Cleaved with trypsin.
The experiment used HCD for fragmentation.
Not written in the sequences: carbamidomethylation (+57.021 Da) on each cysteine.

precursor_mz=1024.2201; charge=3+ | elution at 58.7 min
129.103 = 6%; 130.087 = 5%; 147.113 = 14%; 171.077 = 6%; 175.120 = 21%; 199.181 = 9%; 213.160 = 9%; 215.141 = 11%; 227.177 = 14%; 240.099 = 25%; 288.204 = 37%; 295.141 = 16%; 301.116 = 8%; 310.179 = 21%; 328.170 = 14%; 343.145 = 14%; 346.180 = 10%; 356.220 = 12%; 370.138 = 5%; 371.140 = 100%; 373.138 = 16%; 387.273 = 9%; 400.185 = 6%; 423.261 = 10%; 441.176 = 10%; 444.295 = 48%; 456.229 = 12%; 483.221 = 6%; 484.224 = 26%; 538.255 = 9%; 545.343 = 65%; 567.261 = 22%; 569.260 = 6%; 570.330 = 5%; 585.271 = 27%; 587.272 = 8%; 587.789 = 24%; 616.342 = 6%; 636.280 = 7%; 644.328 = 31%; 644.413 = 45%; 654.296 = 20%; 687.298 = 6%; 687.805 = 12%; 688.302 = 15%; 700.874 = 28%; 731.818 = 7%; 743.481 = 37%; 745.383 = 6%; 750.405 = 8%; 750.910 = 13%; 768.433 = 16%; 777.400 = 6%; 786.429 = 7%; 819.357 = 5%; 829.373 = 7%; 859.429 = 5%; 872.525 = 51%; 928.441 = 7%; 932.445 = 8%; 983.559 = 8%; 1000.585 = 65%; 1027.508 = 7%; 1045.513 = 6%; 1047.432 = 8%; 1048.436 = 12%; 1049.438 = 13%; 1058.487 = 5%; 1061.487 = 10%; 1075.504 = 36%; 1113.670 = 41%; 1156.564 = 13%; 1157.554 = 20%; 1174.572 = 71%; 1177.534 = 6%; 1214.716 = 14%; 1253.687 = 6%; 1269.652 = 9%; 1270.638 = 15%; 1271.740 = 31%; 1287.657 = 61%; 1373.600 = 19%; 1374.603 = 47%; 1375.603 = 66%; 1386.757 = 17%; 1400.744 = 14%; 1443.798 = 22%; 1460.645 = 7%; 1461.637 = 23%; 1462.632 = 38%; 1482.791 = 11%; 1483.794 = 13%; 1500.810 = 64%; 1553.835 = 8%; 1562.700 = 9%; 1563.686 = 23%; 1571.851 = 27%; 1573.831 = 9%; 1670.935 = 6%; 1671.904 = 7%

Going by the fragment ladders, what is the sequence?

The precursor m/z of 1024.2201 at charge 3+ translates to a neutral mass of 3069.638 Da.

Beginning at water plus a proton (19.018), read the y ions from the C-terminus:
y1 175.120: +156.102 = R
y2 288.204: +113.084 = L/I
y3 387.273: +99.069 = V
y4 444.295: +57.022 = G
y5 545.343: +101.048 = T
y6 644.413: +99.070 = V
y7 743.481: +99.068 = V
y8 872.525: +129.044 = E
y9 1000.585: +128.060 = Q
y10 1113.670: +113.085 = L/I
y11 1214.716: +101.046 = T
y12 1271.740: +57.024 = G
y13 1386.757: +115.017 = D
y14 1443.798: +57.041 = G
y15 1500.810: +57.012 = G
y16 1571.851: +71.041 = A
Delta (MH+ - last y): 1498.79 = a gap that this step does not resolve

We read the b series from the N-terminus, starting from a proton (1.007):
b2 227.177: +226.170 = perhaps L/I + L/I
b3 356.220: +129.043 = E
b5 616.342: +260.122 = a gap consistent with L/I + M(+15.99), or P + Y
b6 745.383: +129.041 = E
b7 859.429: +114.046 = N
b9 1075.504: +216.075 = a gap consistent with D + T, or E + S
b10 1174.572: +99.068 = V
b11 1287.657: +113.085 = L/I
b12 1400.744: +113.087 = L/I

From b 1400.744, y 1571.851 and the neutral mass: 99.06 = V

The steps fix {226.170}E{260.122}EN{216.075}VLLVAGGDGTLQEVVTGVLR, where a mass stands for residues that they leave open. Any L could be I.

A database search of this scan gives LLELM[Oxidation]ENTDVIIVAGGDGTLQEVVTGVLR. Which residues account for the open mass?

LL weighs 226.168, for the gap of 226.170.
LM[Oxidation] weighs 260.119, for the gap of 260.122.
TD weighs 216.075, for the gap of 216.075.
The peptide's calculated mass is 3069.627 Da.

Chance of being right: 0.99
Assignments:
b10+	1174.572
y5+	545.343
y9+	1000.585
y15+	1500.810
b11+	1287.657
y8+	872.525
y4+	444.295
y6+	644.413
y10+	1113.670
y7+	743.481
y2+	288.204
b9+	1075.504
y12+	1271.740
y16+	1571.851
y14+	1443.798
y1+	175.120
b10-NH3+	1157.554
y13+	1386.757
b11-NH3+	1270.638
b2+	227.177
b12+	1400.744
y11+	1214.716
y15++	750.910
y15-NH3+	1483.794
b10-H2O+	1156.564
b3+	356.220
b13-NH3+	1482.791
internal-TL	215.141
internal-VI	213.160
b11-H2O+	1269.652
a2+	199.181
y3+	387.273
internal-AGGD	301.116
y9-NH3+	983.559
b14-NH3+	1553.835
y16++	786.429
b5+	616.342
b6+	745.383
b7+	859.429
b9-NH3+	1058.487